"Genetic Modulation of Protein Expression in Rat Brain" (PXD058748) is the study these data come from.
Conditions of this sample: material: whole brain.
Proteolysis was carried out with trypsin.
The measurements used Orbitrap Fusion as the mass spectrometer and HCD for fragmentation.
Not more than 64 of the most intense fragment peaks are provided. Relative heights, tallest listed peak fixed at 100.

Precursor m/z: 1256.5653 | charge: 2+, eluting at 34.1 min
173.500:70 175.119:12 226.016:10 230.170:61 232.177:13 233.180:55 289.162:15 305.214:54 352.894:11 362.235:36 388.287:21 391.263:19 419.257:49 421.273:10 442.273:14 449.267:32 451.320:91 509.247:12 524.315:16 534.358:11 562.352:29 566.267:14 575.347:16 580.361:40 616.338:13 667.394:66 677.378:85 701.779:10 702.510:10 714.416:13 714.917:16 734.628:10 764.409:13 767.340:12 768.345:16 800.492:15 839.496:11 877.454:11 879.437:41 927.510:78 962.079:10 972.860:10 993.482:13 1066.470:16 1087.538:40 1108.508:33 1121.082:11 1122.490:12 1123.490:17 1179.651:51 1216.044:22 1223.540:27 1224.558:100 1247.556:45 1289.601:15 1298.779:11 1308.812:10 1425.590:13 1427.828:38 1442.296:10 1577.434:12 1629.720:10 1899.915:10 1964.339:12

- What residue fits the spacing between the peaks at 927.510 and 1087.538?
  The gap amounts to 160.028; the matching residue is cysteine (C) with carbamidomethylation at residue mass 160.031.

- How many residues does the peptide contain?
  Residues: 17.

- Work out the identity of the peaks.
  m/z 451.320: y1
m/z 580.361: y2
m/z 667.394: y3
m/z 927.510: y5
m/z 1087.538: y6
m/z 1289.601: y8
m/z 362.235: b1
m/z 449.267: b2
m/z 562.352: b3
m/z 677.378: b4
m/z 764.409: b5
m/z 879.437: b6
m/z 993.482: b7
m/z 1108.508: b8
m/z 1223.540: b9
m/z 1425.590: b11
m/z 421.273: a2
m/z 534.358: a3
m/z 1247.556: prec-18^2
m/z 305.214: cleaved tag

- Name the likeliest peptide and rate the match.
  (tmtpro)-GSLDSDNDDSDC(cam)PYSEK(tmtpro), high, 99%

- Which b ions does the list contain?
  b1, b2, b3, b4, b5, b6, b7, b8, b9 and b11.

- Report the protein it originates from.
  Electrogenic sodium bicarbonate cotransporter 1 (Slc4a4, Q9JI66), residues 1025 to 1041 (other genes whose proteins hold it: 1).

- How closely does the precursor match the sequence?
  Calculated m/z: 1256.5675; error: -1.7 ppm.